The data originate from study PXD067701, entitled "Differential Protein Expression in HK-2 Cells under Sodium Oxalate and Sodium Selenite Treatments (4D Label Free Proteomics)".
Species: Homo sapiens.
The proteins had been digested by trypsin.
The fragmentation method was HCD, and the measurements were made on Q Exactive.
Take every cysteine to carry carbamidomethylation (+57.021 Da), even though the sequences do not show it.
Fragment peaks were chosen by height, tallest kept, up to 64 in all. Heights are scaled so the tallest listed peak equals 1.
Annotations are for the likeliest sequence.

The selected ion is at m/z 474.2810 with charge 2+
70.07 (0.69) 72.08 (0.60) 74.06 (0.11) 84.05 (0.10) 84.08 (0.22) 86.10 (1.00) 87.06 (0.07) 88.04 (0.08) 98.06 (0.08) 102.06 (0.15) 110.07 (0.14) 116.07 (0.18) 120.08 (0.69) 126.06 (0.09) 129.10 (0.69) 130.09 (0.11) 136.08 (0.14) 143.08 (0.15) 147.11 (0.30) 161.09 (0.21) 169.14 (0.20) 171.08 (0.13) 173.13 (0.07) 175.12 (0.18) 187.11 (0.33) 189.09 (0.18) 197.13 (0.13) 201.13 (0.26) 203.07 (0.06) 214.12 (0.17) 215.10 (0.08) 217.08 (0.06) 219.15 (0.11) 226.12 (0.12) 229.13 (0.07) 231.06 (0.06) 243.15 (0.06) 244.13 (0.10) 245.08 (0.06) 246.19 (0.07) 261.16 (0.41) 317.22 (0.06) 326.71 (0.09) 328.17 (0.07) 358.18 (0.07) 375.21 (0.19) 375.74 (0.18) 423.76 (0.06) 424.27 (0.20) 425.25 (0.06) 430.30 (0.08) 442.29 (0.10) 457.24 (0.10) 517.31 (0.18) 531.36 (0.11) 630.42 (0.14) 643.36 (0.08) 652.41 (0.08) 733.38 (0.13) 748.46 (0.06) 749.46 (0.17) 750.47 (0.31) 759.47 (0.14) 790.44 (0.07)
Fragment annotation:
y1 +K 147.11
y2 +V 246.19
y3 +A 317.22
y4 +L 430.30
y5 +T 531.36
y6 +V 630.42
y7 +E 759.47
b2 +ST 189.09
y1-H2O 129.10
y1-NH3 130.09
b2-H2O 171.08
a2 161.09
Imm-V 72.08
Imm-T 74.06
Imm-E-H2O 84.05
Imm-K-NH3 84.08
Imm-L/I 86.10
Imm-E 102.06
ID: STEVTLAVK
ID confidence: 0.95
Mods: none
Formula: C41H74N10O15
Theoretical neutral mass: 946.5335 Da
Matched intensity: 38%
Protein: Phosphatidylinositol-3-phosphatase SAC1 (SACM1L, Q9NTJ5)
Position in protein: 37-45
Taxon: Homo sapiens
Measured neutral mass: 946.547 Da
Termini: one end was not made by the enzyme
Stretches of unproven order: S1-T2